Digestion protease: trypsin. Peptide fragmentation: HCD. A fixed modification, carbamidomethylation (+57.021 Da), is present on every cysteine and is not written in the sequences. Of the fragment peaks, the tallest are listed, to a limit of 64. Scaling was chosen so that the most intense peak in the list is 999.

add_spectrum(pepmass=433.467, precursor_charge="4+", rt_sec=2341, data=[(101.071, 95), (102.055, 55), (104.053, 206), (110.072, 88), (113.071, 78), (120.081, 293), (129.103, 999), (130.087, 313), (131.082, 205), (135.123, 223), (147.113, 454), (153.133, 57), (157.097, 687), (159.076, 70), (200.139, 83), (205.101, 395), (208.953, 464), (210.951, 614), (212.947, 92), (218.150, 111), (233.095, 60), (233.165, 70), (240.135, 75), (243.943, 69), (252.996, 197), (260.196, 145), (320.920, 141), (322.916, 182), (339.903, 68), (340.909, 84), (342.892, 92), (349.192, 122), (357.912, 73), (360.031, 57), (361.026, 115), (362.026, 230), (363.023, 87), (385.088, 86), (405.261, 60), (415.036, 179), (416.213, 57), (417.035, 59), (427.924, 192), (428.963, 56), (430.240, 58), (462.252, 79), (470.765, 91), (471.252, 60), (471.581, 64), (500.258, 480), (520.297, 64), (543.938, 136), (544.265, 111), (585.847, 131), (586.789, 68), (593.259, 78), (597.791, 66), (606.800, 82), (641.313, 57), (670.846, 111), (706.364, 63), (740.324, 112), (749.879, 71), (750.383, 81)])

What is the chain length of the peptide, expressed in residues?
It has 15 residues.

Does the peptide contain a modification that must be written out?
No modifications to list.

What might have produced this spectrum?
TMSAKEKSKFEDMAK (99%)

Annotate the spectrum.
102.06 → imm E
104.05 → imm M
120.08 → imm F
129.10 → y1-H2O
130.09 → y1-NH3
147.11 → y1
200.14 → y2-H2O
205.10 → a2
218.15 → y2
233.10 → b2
349.19 → y3
416.21 → internal-SAKE
428.96 → p-H2O++++
471.25 → y12+++
500.26 → y13+++
543.94 → y14+++
593.26 → y5
597.79 → y10-H2O++
606.80 → y10++
670.85 → y11++
706.36 → y12++
740.32 → y6
749.88 → y13++
750.38 → y13++ iso1